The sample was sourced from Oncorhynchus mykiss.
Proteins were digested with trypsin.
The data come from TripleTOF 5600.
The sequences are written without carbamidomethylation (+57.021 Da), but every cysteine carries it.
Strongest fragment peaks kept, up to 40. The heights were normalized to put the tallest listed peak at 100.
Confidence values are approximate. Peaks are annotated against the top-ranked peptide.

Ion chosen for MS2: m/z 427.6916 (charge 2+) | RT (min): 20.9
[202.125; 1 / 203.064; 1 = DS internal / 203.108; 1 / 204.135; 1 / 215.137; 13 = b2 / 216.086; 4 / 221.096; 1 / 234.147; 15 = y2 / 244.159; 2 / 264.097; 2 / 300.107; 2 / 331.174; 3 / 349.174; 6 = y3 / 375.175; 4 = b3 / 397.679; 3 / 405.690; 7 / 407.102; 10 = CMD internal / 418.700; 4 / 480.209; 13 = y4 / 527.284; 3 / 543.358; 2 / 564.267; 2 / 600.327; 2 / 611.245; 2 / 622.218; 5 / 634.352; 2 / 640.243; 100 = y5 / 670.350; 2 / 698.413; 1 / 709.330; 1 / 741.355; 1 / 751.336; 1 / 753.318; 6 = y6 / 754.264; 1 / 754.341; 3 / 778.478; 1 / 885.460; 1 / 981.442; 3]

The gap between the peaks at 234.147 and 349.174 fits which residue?
The observed gap, 115.027, agrees with the residue mass of aspartate (D), 115.027.

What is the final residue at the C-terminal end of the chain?
K = lysine.

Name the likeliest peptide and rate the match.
{"TLCMDSK": "99%"}

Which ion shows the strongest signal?
m/z 640.243 is labelled y5, which refers to the last 5 residues (CMDSK), charge 1+.